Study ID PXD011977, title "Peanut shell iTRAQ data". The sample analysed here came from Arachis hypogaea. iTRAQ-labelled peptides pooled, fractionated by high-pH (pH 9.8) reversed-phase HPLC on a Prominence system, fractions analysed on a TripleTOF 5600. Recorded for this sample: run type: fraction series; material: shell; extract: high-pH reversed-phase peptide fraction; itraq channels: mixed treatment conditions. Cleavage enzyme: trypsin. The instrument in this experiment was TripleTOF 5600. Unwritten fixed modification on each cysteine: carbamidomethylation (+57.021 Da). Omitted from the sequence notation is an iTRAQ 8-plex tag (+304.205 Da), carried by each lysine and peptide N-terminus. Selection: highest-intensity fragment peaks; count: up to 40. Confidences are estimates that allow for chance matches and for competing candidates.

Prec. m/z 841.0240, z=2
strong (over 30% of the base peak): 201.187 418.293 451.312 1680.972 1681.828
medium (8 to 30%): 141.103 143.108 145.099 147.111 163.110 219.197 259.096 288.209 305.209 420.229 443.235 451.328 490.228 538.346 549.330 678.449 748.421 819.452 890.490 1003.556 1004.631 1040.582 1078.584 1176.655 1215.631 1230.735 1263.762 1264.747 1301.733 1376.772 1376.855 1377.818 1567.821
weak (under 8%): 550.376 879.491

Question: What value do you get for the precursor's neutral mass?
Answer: 1680.033 Da = 2 × (m/z − 1.00728).

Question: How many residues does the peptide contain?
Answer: Residue count: 10.

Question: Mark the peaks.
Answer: 451.312 (y1); 550.376 (y2); 678.449 (y3); 1004.631 (y7); 1263.762 (y9); 418.293 (b1); 549.330 (b2); 748.421 (b4); 819.452 (b5); 890.490 (b6); 1230.735 (b9); 305.209 (tag ion)

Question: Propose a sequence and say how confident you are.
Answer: {"IMQAAALQVK": "99%"}

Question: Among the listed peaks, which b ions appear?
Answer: b1, b2, b4, b5, b6 and b9.

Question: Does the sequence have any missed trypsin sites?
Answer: Zero.

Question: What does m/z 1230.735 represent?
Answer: The peak at m/z 1230.735 is assigned to b9, which represents the first 9 residues (IMQAAALQV), charge 1+.